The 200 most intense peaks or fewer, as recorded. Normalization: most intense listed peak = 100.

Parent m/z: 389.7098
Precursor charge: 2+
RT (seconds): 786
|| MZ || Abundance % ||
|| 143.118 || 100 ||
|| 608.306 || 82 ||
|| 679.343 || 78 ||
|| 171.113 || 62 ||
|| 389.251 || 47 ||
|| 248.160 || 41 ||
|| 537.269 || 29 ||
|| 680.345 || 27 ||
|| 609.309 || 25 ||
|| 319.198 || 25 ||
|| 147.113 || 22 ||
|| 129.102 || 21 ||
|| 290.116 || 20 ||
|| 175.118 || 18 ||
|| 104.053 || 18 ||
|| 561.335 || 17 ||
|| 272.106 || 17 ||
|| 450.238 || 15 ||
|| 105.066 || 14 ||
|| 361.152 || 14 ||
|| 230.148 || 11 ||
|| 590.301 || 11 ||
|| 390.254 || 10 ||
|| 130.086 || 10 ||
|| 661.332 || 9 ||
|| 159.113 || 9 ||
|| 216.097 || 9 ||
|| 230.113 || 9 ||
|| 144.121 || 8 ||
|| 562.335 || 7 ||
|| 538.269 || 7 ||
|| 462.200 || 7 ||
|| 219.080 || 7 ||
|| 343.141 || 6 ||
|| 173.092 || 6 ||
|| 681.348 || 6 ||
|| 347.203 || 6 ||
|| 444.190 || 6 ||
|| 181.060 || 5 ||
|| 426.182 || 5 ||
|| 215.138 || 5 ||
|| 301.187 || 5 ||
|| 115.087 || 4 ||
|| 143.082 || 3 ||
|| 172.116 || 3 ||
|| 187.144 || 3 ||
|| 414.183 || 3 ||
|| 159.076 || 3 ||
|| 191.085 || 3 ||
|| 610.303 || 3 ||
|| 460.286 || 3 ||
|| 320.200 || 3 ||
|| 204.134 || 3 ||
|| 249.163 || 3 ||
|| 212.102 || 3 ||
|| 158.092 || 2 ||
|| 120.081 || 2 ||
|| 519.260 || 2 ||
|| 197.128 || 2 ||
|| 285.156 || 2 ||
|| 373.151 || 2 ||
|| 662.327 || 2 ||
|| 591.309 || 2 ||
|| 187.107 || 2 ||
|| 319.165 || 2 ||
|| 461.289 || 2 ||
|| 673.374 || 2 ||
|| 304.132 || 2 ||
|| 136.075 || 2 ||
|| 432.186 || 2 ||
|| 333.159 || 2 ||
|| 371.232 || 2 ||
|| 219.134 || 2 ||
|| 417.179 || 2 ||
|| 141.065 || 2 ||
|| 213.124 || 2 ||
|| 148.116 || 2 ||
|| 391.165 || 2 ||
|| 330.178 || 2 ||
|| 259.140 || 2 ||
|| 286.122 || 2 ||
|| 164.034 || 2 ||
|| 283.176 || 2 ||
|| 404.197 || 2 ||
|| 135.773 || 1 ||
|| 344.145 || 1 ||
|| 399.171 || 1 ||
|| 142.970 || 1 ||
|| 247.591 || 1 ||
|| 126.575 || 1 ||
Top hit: VAASMATK
Reliability: secure, 99%
PTMs: none
Elemental formula: C32H59N9O11S
Calculated monoisotopic mass: 777.4055 Da
Mass error: -0.5 ppm
Intensity explained: 75%
Stretches of unproven order: none
Fragment annotation: 104.053 [imm M], 115.087 [int. AA-CO], 129.102 [y1-H2O], 130.086 [y1-NH3], 141.065 [int. AS-H2O], 143.082 [int. AA], 143.118 [a2], 144.121 [a2 iso1], 147.113 [y1], 148.116 [y1 iso1], 159.076 [int. AS], 171.113 [b2], 172.116 [b2 iso1], 173.092 [int. AT], 191.085 [int. SM-CO], 212.102 [int. AAS-H2O], 219.080 [int. SM], 230.113 [int. AAS], 230.148 [y2-H2O], 248.160 [y2], 249.163 [y2 iso1], 272.106 [int. ASM-H2O], 286.122 [int. MAT-H2O], 290.116 [int. ASM], 301.187 [y3-H2O], 304.132 [int. MAT], 319.198 [y3], 320.200 [y3 iso1], 361.152 [int. AASM], 391.165 [int. SMAT], 450.238 [y4], 519.260 [y5-H2O], 537.269 [y5], 538.269 [y5 iso1], 590.301 [y6-H2O], 591.309 [y6-H2O iso1], 608.306 [y6], 609.309 [y6 iso1], 661.332 [y7-H2O], 679.343 [y7], 680.345 [y7 iso1], 681.348 [y7 iso2]

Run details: Protein digestion was performed with trypsin. The peptides were measured on Q Exactive.